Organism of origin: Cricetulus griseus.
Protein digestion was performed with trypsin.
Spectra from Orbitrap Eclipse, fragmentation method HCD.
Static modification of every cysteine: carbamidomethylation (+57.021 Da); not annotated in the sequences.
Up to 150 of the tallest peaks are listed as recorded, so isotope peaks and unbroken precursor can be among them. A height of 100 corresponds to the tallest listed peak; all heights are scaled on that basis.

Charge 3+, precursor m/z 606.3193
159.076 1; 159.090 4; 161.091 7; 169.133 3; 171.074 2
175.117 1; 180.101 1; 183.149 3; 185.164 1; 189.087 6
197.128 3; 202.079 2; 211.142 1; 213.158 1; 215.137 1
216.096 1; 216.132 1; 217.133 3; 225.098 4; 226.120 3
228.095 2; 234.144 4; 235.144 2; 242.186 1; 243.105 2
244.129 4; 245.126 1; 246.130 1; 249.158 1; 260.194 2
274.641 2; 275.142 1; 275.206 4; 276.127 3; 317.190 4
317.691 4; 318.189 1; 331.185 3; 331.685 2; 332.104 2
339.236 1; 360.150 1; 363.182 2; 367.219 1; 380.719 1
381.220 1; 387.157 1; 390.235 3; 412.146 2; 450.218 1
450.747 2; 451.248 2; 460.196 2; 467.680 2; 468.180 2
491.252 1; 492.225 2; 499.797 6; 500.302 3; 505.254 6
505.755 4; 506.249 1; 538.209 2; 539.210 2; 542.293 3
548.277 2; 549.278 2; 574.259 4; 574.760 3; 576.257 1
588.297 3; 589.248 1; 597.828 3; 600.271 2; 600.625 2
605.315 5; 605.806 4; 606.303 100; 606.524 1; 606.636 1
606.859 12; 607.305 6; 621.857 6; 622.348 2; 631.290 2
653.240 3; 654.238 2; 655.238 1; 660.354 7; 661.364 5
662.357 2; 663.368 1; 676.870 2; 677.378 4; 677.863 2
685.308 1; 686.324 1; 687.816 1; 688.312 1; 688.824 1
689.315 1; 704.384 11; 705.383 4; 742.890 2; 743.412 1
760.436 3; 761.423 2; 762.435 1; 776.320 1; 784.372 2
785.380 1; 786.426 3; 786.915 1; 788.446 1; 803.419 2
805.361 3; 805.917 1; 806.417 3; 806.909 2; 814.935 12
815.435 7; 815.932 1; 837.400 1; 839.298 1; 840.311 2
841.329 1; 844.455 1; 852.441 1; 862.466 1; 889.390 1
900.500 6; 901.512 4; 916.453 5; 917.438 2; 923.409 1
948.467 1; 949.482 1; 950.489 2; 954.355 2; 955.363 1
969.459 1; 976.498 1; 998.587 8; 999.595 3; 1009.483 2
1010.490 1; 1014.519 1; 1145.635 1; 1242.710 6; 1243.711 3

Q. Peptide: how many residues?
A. Peptide length = 17 residues.

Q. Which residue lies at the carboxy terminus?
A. Lysine, written K.

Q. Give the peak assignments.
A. y2 at 234.144 | y4 at 450.218 | y6 at 660.354 | y7 at 788.446 | y9 at 998.587 | y9²⁺ at 499.797 | y11 at 1242.710 | y11²⁺ at 621.857 | y14²⁺ at 786.426 | y15²⁺ at 814.935 | b2 at 189.087 | y2-H2O at 216.132 | y12-NH3²⁺ at 677.378 | y15-NH3²⁺ at 806.417 | b2-H2O at 171.074 | b3-H2O at 228.095 | a2 at 161.091 | internal PIK at 339.236 | internal TGSN at 360.150 | y9²⁺ iso1 at 500.302 | y6 iso1 at 661.364 | y15²⁺ iso1 at 815.435 | y15²⁺ iso2 at 815.932 | y9 iso1 at 999.595 | y11 iso1 at 1243.711

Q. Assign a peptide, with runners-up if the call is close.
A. STGSNQPFPIKPLSESK
Conf.: 99%